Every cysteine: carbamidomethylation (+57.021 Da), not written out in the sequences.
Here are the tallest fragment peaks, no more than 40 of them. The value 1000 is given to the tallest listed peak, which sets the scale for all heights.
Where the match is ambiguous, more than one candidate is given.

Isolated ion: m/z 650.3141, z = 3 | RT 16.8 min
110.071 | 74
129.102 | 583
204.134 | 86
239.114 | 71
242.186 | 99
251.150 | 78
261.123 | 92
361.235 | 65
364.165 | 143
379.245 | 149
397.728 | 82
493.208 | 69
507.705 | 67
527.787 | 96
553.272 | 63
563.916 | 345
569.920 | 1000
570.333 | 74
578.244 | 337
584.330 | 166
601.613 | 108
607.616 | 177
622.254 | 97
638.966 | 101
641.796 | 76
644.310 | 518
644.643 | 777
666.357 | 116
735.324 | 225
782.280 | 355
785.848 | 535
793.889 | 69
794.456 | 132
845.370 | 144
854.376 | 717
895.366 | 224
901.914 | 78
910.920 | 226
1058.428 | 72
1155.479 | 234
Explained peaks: {"110.07": "immonium H", "129.10": "y1-18", "204.13": "y2", "239.11": "int HT", "242.19": "b2", "251.15": "int IH", "261.12": "int PY", "361.24": "b3-18", "364.17": "y3", "379.25": "b3", "397.73": "b7^2", "493.21": "y4", "527.79": "b9^2", "569.92": "y14^3", "578.24": "y9^2", "584.33": "b10^2", "607.62": "y15^3", "622.25": "y5", "644.31": "precursor-18^3", "644.64": "precursor-17^3", "666.36": "b6", "735.32": "y12^2", "782.28": "y6", "785.85": "y13^2", "794.46": "b7", "845.37": "y14-18^2", "854.38": "y14^2", "895.37": "y7", "901.91": "b15^2", "910.92": "y15^2", "1058.43": "y8", "1155.48": "y9"}
Top hit: KIHTGEKPYICEECGK
Confidence: very strong
Modifications: only the fixed ones
Monoisotopic mass: 1947.9183 Da
Precursor mass error: +1.1 ppm
Matched intensity: 90%

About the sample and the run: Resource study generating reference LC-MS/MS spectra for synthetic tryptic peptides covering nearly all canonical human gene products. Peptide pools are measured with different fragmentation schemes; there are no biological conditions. Conditions of this sample: run type: standard. Method used for fragmentation: HCD. No biological sample was used; the peptides were synthesised.